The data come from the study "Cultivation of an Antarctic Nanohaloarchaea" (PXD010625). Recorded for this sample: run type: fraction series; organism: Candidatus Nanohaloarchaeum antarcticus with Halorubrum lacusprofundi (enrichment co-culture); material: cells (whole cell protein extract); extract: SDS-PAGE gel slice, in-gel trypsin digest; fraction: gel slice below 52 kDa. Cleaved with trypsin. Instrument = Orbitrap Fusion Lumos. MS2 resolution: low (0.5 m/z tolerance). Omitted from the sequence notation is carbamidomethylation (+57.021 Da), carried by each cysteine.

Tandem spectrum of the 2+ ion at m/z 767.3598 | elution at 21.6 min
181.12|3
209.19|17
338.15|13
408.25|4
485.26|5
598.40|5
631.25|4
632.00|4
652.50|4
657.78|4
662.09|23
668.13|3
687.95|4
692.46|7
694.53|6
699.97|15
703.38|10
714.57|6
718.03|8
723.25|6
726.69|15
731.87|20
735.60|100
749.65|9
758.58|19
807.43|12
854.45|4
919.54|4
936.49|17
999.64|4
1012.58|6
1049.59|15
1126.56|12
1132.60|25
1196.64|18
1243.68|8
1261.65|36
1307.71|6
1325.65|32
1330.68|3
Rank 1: AHEM[Oxidation]IENREGFGK 99%
PTMs: oxidation on M4 | Formula: C64H100N20O22S | Precursor error: +0.6 ppm | Intensity explained: 41% | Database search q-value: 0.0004 | Order taken from the database: N7-E9, G10-F11
Peaks accounted for: 1325.65 [y11+] | 731.87 [y12++] | 758.58 [prec-H2O++] | 1196.64 [y10+] | 209.19 [b2+] | 936.49 [y8+] | 1049.59 [y9+] | 338.15 [b3+] | 1126.56 [b9+] | 807.43 [y7+] | 1307.71 [y11-H2O+] | 694.53 [b12++] | 598.40 [b5+] | 485.26 [b4+] | 408.25 [y4+] | 919.54 [y8-NH3+] | 181.12 [a2+] | 1330.68 [b11+]